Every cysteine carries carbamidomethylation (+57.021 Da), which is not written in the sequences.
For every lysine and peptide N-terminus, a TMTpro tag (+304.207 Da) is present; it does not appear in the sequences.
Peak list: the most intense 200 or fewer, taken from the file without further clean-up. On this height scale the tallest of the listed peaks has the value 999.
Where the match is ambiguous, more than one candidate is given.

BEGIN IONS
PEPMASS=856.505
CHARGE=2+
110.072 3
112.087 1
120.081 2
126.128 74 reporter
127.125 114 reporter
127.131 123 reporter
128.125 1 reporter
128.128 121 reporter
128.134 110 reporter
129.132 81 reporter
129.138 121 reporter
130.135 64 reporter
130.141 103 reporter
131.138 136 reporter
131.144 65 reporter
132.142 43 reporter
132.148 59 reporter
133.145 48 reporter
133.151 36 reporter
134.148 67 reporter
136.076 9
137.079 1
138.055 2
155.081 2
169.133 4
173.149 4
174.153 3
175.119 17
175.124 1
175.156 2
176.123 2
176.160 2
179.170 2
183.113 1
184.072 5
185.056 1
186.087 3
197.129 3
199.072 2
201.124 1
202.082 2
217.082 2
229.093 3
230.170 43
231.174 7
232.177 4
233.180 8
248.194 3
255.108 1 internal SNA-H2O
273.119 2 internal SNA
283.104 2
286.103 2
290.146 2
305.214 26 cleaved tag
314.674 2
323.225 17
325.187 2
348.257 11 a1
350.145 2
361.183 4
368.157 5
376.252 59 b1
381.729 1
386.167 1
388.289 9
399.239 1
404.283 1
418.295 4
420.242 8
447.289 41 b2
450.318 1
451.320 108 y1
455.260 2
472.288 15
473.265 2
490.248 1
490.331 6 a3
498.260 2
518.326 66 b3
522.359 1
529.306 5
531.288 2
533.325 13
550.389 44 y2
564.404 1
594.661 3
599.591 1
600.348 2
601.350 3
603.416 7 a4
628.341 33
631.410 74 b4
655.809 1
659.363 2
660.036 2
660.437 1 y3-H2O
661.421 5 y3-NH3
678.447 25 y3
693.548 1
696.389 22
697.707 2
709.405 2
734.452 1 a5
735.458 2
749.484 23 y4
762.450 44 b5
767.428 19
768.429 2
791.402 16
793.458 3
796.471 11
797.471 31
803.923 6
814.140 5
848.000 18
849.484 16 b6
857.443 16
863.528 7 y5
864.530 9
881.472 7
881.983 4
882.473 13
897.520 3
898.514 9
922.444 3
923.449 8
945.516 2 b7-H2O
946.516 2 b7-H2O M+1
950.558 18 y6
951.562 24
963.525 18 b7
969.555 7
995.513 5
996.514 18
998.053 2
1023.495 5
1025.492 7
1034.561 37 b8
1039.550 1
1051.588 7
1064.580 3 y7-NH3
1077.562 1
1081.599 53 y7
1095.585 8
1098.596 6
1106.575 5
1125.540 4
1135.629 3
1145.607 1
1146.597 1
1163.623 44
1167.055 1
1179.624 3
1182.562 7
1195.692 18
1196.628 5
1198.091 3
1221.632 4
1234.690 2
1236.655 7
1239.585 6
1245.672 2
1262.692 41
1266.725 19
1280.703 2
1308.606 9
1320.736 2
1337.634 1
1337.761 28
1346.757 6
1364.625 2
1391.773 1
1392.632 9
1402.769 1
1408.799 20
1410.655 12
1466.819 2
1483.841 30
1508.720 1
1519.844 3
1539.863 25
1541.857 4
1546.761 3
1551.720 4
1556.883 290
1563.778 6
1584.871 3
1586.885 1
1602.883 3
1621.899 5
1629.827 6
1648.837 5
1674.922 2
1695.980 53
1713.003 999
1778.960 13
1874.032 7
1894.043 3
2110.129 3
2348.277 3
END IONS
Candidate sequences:
  AAAIMSNAQVK	99%
Mods: only the fixed ones; Theoretical neutral mass: 1710.9948 Da; Matched intensity: 47%; Bond coverage: 10 of 10; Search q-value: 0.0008; Protein: Hemoglobin subunit beta-like (LOC103062685, A0A9F2RFP6); Species: Python bivittatus; Observed mass: 1710.995 Da; Residues the ladder does not order: none

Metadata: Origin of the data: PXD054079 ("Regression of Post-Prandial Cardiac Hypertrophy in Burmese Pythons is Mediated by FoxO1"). Sample source (organism): Python bivittatus. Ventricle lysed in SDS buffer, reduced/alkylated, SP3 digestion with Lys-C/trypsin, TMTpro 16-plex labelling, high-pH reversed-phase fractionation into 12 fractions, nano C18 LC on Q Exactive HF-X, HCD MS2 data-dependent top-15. The sample: material: heart ventricle tissue; mixed: pooled feeding timepoints (TMT multiplex). Peptides were generated by digestion with trypsin. Instrument | Q Exactive HF-X. Charge deconvolution was applied to those fragments whose charge was readable.